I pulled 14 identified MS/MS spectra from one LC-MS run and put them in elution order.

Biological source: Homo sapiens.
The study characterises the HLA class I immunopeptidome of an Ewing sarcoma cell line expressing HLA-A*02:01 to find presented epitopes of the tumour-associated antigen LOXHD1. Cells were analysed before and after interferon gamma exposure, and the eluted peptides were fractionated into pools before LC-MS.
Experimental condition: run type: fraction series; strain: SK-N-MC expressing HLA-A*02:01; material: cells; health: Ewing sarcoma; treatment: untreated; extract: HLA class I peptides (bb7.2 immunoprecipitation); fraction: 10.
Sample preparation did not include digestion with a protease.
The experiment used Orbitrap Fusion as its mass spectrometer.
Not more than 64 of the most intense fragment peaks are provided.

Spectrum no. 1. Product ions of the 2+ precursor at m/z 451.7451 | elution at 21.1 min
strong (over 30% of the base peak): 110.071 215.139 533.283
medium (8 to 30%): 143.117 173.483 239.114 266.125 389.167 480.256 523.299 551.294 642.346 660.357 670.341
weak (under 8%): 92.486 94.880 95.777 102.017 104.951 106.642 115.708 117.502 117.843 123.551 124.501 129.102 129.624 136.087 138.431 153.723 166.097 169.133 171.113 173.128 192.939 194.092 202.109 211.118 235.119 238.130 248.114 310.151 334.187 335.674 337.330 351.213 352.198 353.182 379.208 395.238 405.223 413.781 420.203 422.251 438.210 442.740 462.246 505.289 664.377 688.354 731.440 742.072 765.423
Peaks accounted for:
Imm-H 110.071
int. IG-28 143.117
int. IG 171.113
a2 211.118
y2 215.139
int. HP 235.119
b2 239.114
int. GAH 266.125
b3 310.151
y3-18 334.187
b7-18^2+ 335.674
y3 352.198
int. IGAH 379.208
b4-18 405.223
parent-18^2+ 442.740
b5-18 462.246
b5 480.256
a6 523.299
b6-18 533.283
b6 551.294
a7 660.357
y7 664.377
b7-18 670.341
b7 688.354
y8 765.423
Best match: HTAIGAHPV
Match confidence: 99%
Not ruled out: nothing close
Calculated mass: 901.4770 Da; Bond coverage: 6 of 8

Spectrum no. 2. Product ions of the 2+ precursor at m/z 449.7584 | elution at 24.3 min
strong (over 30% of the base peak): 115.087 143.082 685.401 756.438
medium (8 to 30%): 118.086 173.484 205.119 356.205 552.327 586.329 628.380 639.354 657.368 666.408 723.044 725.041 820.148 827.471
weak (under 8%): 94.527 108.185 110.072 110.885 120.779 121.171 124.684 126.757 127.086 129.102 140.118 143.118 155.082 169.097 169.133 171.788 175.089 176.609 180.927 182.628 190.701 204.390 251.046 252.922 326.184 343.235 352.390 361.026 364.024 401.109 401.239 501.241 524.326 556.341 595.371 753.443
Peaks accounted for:
a2 115.087
y1 118.086
b2 143.082
y2 205.119
int. AGAR 356.205
y4 401.239
y6 628.380
y7 685.401
y8 756.438
y9 827.471
Best match: AAAGARPVSV
Match confidence: 99%
Not ruled out: nothing close
Calculated mass: 897.5032 Da; Bond coverage: 7 of 9

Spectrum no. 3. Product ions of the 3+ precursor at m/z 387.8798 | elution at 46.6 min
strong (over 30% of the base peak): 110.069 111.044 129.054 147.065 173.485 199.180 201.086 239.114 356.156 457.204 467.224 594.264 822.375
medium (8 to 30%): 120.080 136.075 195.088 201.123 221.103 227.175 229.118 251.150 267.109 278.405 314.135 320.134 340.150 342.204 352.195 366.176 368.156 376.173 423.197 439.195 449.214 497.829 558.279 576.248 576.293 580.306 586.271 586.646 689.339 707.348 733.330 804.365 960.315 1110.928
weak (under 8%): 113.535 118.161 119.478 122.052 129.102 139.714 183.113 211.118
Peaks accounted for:
Imm-H 110.069
a2 199.180
y2-18 201.086
b2 227.175
int. LLD 342.204
int. IHT 352.195
y3 356.156
int. DIH 366.176
int. THE 368.156
int. HTH 376.173
y4-18 439.195
y4 457.204
int. DIHT 467.224
y5-18 576.248
y5 594.264
y6-18 689.339
y6 707.348
y7-18 804.365
y7 822.375
Best match: LLLDIHTHEA
Match confidence: 99%
Not ruled out: nothing close
Calculated mass: 1160.6190 Da; Bond coverage: 6 of 9

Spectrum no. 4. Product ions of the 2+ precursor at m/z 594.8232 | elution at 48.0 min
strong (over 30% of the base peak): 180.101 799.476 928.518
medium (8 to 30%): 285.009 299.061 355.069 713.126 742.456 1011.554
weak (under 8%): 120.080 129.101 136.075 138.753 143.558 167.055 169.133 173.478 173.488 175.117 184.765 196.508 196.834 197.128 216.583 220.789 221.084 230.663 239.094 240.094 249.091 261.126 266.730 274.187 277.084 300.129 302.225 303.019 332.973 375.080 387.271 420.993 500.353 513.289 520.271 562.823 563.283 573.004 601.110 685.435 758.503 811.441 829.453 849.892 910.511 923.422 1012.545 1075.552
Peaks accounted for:
b2-64 197.128
int. M[Oxidation]E-28 249.091
b2 261.126
y2 274.187
int. M[Oxidation]E 277.084
int. GGGQ 300.129
y3 387.271
y4 500.353
parent-64^2+ 562.823
y6 685.435
y7 742.456
y8 799.476
y9-18 910.511
y9 928.518
y10-64 1011.554
y10 1075.552
Best match: IM[Oxidation]EGGGQILRV
Match confidence: 99%
Not ruled out: nothing close
Calculated mass: 1187.6332 Da; Bond coverage: 8 of 10

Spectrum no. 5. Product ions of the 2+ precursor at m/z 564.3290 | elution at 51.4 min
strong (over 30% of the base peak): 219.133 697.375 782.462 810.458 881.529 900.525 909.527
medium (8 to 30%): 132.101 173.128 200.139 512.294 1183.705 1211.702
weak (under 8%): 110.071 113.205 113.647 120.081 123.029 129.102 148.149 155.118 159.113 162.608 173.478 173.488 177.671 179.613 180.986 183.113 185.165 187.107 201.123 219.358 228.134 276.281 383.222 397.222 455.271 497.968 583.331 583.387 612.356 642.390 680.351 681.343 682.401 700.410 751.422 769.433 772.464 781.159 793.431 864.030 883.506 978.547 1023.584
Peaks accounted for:
y1 132.101
int. VS-28 159.113
int. VS 187.107
a2 200.139
y2-18 201.123
y2 219.133
b2 228.134
b7-17^2+ 397.222
b8^2+ 455.271
b4 512.294
b6-17 680.351
b6 697.375
y7 772.464
a7 782.462
b7-17 793.431
b7 810.458
a8 881.529
y8-17 883.506
y8 900.525
b8 909.527
b9-18 978.547
Best match: NLQRQGLVSL
Match confidence: 99%
Not ruled out: nothing close
Calculated mass: 1126.6459 Da; Bond coverage: 7 of 9

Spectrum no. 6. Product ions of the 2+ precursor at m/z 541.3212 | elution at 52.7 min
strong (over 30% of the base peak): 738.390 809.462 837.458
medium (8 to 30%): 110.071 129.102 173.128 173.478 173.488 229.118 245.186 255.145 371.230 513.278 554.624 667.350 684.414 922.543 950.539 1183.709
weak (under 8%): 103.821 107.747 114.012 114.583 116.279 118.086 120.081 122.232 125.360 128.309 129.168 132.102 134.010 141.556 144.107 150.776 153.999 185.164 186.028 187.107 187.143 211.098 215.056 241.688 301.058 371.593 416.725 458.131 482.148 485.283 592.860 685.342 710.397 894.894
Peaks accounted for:
y1 132.102
y2 245.186
a4 485.283
b4 513.278
b6 667.350
a7 710.397
b7 738.390
a8 809.462
b8 837.458
a9 922.543
b9 950.539
Best match: RVQEPGAVLL
Match confidence: 99%
Not ruled out: nothing close
Calculated mass: 1080.6291 Da; Bond coverage: 5 of 9

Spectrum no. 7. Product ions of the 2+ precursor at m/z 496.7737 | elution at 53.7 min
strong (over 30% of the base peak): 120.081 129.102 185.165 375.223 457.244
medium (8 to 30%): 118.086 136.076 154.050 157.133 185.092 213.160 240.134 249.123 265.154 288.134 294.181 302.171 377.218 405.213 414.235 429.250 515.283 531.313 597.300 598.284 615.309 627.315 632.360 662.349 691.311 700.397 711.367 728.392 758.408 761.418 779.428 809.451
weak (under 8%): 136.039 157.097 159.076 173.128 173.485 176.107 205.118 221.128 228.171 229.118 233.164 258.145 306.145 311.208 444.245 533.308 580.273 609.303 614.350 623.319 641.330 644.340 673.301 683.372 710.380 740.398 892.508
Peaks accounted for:
y1 118.086
Imm-F 120.081
y2 265.154
b3-18 311.208
b4 444.245
b6-18 597.300
b6-17 598.284
b6 615.309
a7 700.397
b7-18 710.380
b7-17 711.367
b7 728.392
Best match: KSIDNGIFV
Match confidence: 99%
Not ruled out: nothing close
Calculated mass: 991.5338 Da; Bond coverage: 4 of 8

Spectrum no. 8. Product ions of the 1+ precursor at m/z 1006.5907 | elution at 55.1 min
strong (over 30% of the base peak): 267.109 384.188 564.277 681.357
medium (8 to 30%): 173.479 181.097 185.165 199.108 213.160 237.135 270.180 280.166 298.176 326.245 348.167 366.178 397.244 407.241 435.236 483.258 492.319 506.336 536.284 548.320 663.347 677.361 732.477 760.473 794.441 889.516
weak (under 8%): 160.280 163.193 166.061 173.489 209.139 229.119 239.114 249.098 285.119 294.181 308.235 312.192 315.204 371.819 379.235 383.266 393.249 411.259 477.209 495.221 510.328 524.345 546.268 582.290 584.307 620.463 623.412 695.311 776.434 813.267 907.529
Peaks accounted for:
int. PT-18 181.097
a2 185.165
int. PT 199.108
int. VH-28 209.139
b2 213.160
y2-18 229.119
int. VH 237.135
int. HE-28 239.114
int. HE-18 249.098
int. HE 267.109
int. PTV-18 280.166
int. LPT-18 294.181
int. PTV 298.176
int. LPT 312.192
b3 326.245
y3-18 366.178
y3 384.188
int. LPTV 411.259
int. PTVH 435.236
y4 483.258
b5-18 506.336
b5 524.345
int. PTVHE 564.277
y5 584.307
b6 623.412
y6-18 663.347
y6 681.357
a7 732.477
b7 760.473
y7-18 776.434
y7 794.441
b8 889.516
y8 907.529
Best match: VILPTVHEV
Match confidence: 99%
Not ruled out: nothing close
Calculated mass: 1005.5859 Da; Bond coverage: 8 of 8

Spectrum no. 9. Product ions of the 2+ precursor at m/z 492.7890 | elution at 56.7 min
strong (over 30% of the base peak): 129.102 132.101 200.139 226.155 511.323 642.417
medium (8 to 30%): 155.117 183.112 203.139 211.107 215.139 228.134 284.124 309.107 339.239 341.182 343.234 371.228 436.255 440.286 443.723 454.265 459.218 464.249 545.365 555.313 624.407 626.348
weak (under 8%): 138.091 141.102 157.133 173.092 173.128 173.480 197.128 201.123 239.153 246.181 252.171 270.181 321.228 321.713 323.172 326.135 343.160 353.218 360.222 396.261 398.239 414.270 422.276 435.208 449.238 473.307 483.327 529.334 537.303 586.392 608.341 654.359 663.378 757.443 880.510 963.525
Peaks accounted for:
y1 132.101
int. TA 173.092
int. LT-18 197.128
a2 200.139
y2 203.139
b2-17 211.107
int. LT 215.139
int. PK 226.155
b2 228.134
y6^2+ 321.713
b3-17 326.135
int. PKL 339.239
int. DPK 341.182
b3 343.160
int. KLT 343.234
int. KLTA 414.270
int. PKLT 440.286
int. LDPK 454.265
int. PKLTA 511.323
y5 545.365
y6-18 624.407
y6 642.417
b6-18 663.378
y7 757.443
Best match: NLDPKLTAL
Match confidence: 99%
Not ruled out: nothing close
Calculated mass: 983.5651 Da; Bond coverage: 5 of 8

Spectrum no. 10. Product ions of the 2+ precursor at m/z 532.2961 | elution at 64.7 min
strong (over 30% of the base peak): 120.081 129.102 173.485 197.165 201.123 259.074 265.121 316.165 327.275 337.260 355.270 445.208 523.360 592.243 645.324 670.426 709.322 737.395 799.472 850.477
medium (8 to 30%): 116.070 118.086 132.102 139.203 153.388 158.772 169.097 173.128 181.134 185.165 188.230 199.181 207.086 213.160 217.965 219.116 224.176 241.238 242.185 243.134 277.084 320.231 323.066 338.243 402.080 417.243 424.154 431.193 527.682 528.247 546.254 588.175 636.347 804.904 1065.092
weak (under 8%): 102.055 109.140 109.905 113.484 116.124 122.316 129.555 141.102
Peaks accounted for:
Imm-E 102.055
y1 118.086
Imm-F 120.081
y2-64 201.123
b2-18 224.176
b2 242.185
y2 265.121
int. PAF 316.165
a3 327.275
b3-18 337.260
b3-17 338.243
b3 355.270
int. FEM[Oxidation] 424.154
int. PAFE 445.208
b5 523.360
int. PAFEM[Oxidation] 592.243
y6-64 645.324
b6 670.426
y6 709.322
b7 799.472
Best match: KLIPAFEM[Oxidation]V
Match confidence: 99%
Not ruled out: nothing close
Calculated mass: 1062.5784 Da; Bond coverage: 6 of 8

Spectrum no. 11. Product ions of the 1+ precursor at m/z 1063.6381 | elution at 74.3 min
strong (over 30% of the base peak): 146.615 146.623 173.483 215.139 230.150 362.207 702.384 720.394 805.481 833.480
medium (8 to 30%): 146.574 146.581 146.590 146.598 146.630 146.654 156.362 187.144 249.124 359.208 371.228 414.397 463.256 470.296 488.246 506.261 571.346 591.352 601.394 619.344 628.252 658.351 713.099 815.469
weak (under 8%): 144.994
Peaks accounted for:
a2 187.144
b2 215.139
int. TK 230.150
int. FT 249.124
b3 362.207
int. KEL 371.228
b4 463.256
int. KELV 470.296
int. FTKE 506.261
b5 591.352
y5 601.394
b6-18 702.384
b6 720.394
a7 805.481
b7-18 815.469
b7 833.480
Best match: TLFTKELVL
Match confidence: 99%
Not ruled out: nothing close
Calculated mass: 1062.6325 Da; Bond coverage: 6 of 8

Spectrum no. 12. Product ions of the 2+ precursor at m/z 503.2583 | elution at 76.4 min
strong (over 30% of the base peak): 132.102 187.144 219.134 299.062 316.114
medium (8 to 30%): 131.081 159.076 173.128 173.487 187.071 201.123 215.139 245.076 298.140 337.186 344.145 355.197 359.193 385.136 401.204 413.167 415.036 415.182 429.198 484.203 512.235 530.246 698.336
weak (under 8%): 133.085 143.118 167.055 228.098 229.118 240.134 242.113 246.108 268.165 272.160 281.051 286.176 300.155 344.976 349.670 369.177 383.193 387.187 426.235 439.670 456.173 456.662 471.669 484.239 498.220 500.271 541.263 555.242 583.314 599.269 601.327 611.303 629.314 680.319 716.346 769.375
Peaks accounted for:
int. SA-28 131.081
y1 132.102
int. SA 159.076
int. AD 187.071
a2 187.144
y2-18 201.123
b2 215.139
y2 219.134
int. SAS-18 228.098
int. EV 229.118
int. DE 245.076
int. SAS 246.108
b3-18 268.165
y3-18 272.160
b3 286.176
int. LAD 300.155
int. ADE 316.114
int. DEV 344.145
y4-18 359.193
b4-18 383.193
int. EVSA 387.187
b4 401.204
int. ADEV 415.182
int. LADE 429.198
b5-18 512.235
b5 530.246
b6-18 611.303
b6 629.314
b7-18 698.336
b7 716.346
b8-18 769.375
Best match: TLADEVSASL
Match confidence: 99%
Not ruled out: nothing close
Calculated mass: 1004.5026 Da; Bond coverage: 8 of 9

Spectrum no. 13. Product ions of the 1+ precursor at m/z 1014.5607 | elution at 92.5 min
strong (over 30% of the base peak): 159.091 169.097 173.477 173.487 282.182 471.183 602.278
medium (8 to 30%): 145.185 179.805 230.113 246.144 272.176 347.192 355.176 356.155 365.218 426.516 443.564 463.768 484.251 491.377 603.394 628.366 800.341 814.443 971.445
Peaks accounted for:
Imm-W 159.091
y2 246.144
int. PAL 282.182
y3 347.192
int. WPA 355.176
b4 484.251
y6 628.366
y7 814.443
Best match: SIWPALTQV
Match confidence: 98%
Not ruled out: nothing close
Calculated mass: 1013.5546 Da; Bond coverage: 5 of 8

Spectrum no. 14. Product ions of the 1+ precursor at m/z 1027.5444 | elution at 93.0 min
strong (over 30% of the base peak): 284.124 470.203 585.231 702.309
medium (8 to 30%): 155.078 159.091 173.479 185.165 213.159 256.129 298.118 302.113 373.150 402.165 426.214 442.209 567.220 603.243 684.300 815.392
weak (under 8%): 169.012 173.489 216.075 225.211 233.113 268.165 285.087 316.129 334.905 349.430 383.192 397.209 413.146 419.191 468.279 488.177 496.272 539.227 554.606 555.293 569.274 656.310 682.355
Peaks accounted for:
Imm-W 159.091
a2 185.165
b2 213.159
y2 233.113
int. LPG 268.165
int. PGE 284.124
int. GEW 373.150
int. LPGE 397.209
y3 419.191
int. PGEW 470.203
int. GEWD 488.177
int. PGEWD 585.231
y6-18 684.300
y6 702.309
y7 815.392
Best match: VLLPGEWDV
Match confidence: 98%
Not ruled out: nothing close
Calculated mass: 1026.5386 Da; Bond coverage: 4 of 8